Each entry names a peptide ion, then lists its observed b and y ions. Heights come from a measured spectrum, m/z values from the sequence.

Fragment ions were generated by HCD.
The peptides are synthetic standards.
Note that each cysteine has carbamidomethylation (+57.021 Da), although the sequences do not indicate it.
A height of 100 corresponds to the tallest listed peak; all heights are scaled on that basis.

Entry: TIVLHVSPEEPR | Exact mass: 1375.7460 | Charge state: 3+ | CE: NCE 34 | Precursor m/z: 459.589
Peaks
- peak 175.12 45 [y1]
- peak 215.14 31 [b2]
- peak 272.17 82 [y2]
- peak 314.16 7 [y5++]
- peak 314.21 9 [b3]
- peak 332.21 6 [b6++]
- peak 401.21 11 [y3]
- peak 475.74 30 [y8++]
- peak 530.26 8 [y4]
- peak 532.28 5 [y9++]
- peak 581.81 5 [y10++]
- peak 627.31 51 [y5]
- peak 638.36 3 [y11++]
- peak 714.34 100 [y6]
- peak 813.41 76 [y7]
- peak 950.47 21 [y8]

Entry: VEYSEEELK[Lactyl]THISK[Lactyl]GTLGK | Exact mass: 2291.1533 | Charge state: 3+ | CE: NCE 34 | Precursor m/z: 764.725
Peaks
- peak 147.11 13 [y1]
- peak 159.11 1 [y3++]
- peak 204.13 37 [y2]
- peak 229.12 100 [b2]
- peak 317.22 19 [y3]
- peak 392.18 7 [b3]
- peak 418.27 6 [y4]
- peak 475.29 22 [y5]
- peak 479.21 2 [b4]
- peak 506.79 4 [y9++]
- peak 557.32 4 [y10++]
- peak 608.26 1 [b5]
- peak 657.37 14 [y11++]
- peak 675.40 12 [y6]
- peak 713.92 12 [y12++]
- peak 762.44 46 [y7]
- peak 765.87 3 [b12++]
- peak 778.44 12 [y13++]
- peak 842.96 21 [y14++]
- peak 875.52 24 [y8]
- peak 907.48 15 [y15++]
- peak 951.00 38 [y16++]
- peak 1012.58 33 [y9]
- peak 1032.53 31 [y17++]
- peak 1097.05 6 [y18++]
- peak 1113.63 47 [y10]
- peak 1313.74 24 [y11]
- peak 1426.83 12 [y12]
- peak 1555.87 5 [y13]

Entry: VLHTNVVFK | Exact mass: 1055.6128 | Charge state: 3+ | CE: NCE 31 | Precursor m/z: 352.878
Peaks
- peak 147.11 100 [y1]
- peak 147.59 1 [y2++]
- peak 175.61 1 [b3++]
- peak 197.13 27 [y3++]
- peak 213.16 4 [b2]
- peak 226.14 7 [b4++]
- peak 246.66 1 [y4++]
- peak 283.16 3 [b5++]
- peak 294.18 88 [y2]
- peak 303.68 1 [y5++]
- peak 350.22 24 [b3]
- peak 393.25 44 [y3]
- peak 422.74 35 [y7++]
- peak 451.27 8 [b4]
- peak 479.28 28 [y8++]
- peak 492.32 9 [y4]
- peak 565.31 39 [b5]
- peak 664.38 27 [b6]
- peak 707.41 31 [y6]
- peak 763.45 1 [b7]
- peak 844.47 3 [y7]

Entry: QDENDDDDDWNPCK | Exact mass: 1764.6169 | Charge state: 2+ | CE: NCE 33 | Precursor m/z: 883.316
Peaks
- peak 147.11 5 [y1]
- peak 244.09 12 [b2]
- peak 307.14 21 [y2]
- peak 373.14 6 [b3]
- peak 404.20 100 [y3]
- peak 518.24 18 [y4]
- peak 704.32 11 [y5]
- peak 819.35 6 [y6]
- peak 934.37 6 [y7]
- peak 1049.40 10 [y8]
- peak 1164.43 10 [y9]
- peak 1279.45 8 [y10]
- peak 1393.50 7 [y11]
- peak 1522.54 3 [y12]
- peak 1637.57 2 [y13]

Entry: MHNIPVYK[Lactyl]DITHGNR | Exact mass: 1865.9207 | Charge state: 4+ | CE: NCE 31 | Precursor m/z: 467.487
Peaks
- peak 175.12 100 [y1]
- peak 233.13 1 [y6+++]
- peak 242.12 14 [y4++]
- peak 248.62 5 [b4++]
- peak 269.11 35 [b2]
- peak 289.16 6 [y2]
- peak 292.65 9 [y5++]
- peak 297.15 47 [b5++]
- peak 338.18 11 [y8+++]
- peak 346.18 45 [y3]
- peak 349.19 6 [y6++]
- peak 383.15 47 [b3]
- peak 406.70 16 [y7++]
- peak 457.91 13 [y11+++]
- peak 483.24 29 [y4]
- peak 496.23 100 [b4]
- peak 506.76 43 [y8++]
- peak 584.29 48 [y5]
- peak 588.29 80 [y9++]
- peak 593.29 16 [b5]
- peak 637.83 4 [y10++]
- peak 642.33 3 [b10++]
- peak 692.35 18 [b6]
- peak 697.37 32 [y6]
- peak 812.40 60 [y7]
- peak 855.42 9 [b7]
- peak 1012.52 16 [y8]
- peak 1175.58 5 [y9]

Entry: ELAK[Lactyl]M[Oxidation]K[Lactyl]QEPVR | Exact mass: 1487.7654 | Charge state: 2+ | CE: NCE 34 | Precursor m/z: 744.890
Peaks
- peak 175.12 58 [y1]
- peak 243.13 30 [b2]
- peak 274.19 8 [y2]
- peak 314.17 4 [b3]
- peak 371.24 100 [y3]
- peak 488.25 7 [y7++]
- peak 500.28 57 [y4]
- peak 514.29 4 [b4]
- peak 588.31 26 [y8++]
- peak 608.30 4 [b9++]
- peak 623.83 5 [y9++]
- peak 628.34 54 [y5]
- peak 828.46 89 [y6]
- peak 975.49 85 [y7]
- peak 989.50 3 [b7]
- peak 1118.54 6 [b8]
- peak 1175.61 27 [y8]
- peak 1246.65 31 [y9]